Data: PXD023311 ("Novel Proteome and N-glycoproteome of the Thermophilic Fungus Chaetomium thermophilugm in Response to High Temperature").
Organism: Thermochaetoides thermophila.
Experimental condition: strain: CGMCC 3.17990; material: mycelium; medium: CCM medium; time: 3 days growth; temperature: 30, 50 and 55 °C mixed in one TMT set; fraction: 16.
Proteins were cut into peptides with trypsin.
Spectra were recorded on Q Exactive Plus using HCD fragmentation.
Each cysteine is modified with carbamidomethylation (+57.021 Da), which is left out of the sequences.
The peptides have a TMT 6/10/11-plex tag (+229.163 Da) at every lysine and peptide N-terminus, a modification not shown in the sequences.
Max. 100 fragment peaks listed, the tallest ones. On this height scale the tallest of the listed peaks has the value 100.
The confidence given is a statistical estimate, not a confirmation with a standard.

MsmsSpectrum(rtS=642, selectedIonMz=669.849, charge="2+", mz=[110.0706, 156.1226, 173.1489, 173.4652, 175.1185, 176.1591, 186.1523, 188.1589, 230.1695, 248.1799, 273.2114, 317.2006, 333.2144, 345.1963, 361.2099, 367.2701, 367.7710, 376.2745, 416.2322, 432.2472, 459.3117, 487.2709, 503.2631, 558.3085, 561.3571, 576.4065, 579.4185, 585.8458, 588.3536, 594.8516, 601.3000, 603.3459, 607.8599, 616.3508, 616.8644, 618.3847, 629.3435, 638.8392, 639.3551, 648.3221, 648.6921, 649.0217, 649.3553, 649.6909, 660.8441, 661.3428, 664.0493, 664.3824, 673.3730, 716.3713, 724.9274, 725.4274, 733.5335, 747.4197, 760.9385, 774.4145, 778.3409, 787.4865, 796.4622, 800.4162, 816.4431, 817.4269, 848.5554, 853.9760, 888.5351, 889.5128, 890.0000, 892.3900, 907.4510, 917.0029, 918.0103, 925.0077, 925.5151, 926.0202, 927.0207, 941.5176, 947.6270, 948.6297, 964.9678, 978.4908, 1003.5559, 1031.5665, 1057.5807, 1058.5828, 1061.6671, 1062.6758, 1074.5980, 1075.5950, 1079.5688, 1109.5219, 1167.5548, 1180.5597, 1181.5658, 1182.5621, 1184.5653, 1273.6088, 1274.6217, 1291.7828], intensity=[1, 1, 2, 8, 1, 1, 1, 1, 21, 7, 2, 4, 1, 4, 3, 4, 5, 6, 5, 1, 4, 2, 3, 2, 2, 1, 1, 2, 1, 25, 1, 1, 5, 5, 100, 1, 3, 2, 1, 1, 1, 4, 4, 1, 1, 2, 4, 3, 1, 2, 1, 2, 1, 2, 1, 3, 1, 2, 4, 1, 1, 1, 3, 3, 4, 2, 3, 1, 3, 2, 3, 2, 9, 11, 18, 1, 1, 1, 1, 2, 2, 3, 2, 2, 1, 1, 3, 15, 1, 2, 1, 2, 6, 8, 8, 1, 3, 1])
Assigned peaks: 376.2745 = y1+; 561.3571 = y3+; 747.4197 = y5+; 907.4510 = y6+; 978.4908 = y7+; 361.2099 = b1+; 432.2472 = b2+; 778.3409 = b5+; 892.3900 = b6+; 673.3730 = y4-NH3+; 333.2144 = a1+; 660.8441 = precursor-H2O++; 661.3428 = precursor-NH3++; 230.1695 = cleaved tag
Hits:
#1 MACGENAK, 0.90
PTMs: only the fixed ones | Chemical formula: C49[13C]8H97N13[15N]2O17S2 | Monoisotopic mass: 1337.6837 Da | Cleavages seen: 6 of 7 | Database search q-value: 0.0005 | Protein match: Amidohydrolase-related domain-containing protein (CTHT_0019320, G0S318) | Location: 294-301 | Species: Chaetomium thermophilum
Apparently also in the isolation window: ADAAASTQNVDKK (3+), giving 416.2322 = b2+; 487.2709 = b3+; 558.3085 = b4+; 629.3435 = b5+; 733.5335 = y2+; 817.4269 = b7+; 848.5554 = y3+; 947.6270 = y4+; 1061.6671 = y5+